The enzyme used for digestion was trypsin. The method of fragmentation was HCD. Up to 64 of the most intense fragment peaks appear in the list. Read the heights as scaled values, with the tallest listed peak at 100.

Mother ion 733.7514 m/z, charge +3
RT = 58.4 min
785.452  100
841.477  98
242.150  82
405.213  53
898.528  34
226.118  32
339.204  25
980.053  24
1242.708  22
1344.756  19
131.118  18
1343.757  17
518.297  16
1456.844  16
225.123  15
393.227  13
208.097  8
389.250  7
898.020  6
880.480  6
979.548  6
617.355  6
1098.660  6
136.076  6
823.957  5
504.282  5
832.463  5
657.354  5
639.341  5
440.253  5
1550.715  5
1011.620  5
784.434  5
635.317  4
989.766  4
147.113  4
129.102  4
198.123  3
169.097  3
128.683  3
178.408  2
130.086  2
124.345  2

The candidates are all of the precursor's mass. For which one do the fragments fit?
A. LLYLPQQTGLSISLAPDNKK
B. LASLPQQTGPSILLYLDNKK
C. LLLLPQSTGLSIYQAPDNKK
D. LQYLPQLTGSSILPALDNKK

It is D, LQYLPQLTGSSILPALDNKK. b and y ions matched to peaks: 7 for A, 4 for B, 3 for C and 18 for D.

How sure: high, 99%
Matched peaks: 129.102 y1-H2O; 130.086 y1-NH3; 136.076 imm. Y; 147.113 y1; 169.097 int. PA; 198.123 int. PQ-CO; 225.123 b2-NH3; 226.118 int. PQ; 242.150 b2; 339.204 int. LPQ; 389.250 y3; 393.227 y7^2+; 405.213 b3; 440.253 int. PQLT; 504.282 y4; 518.297 b4; 617.355 y5; 784.434 y15-NH3^2+; 785.452 y7; 832.463 y16-H2O^2+; 841.477 y16^2+; 898.020 y17^2+; 898.528 y8; 979.548 y18^2+; 1011.620 y9; 1098.660 y10; 1242.708 y12; 1343.757 y13; 1344.756 y13 M+1; 1456.844 y14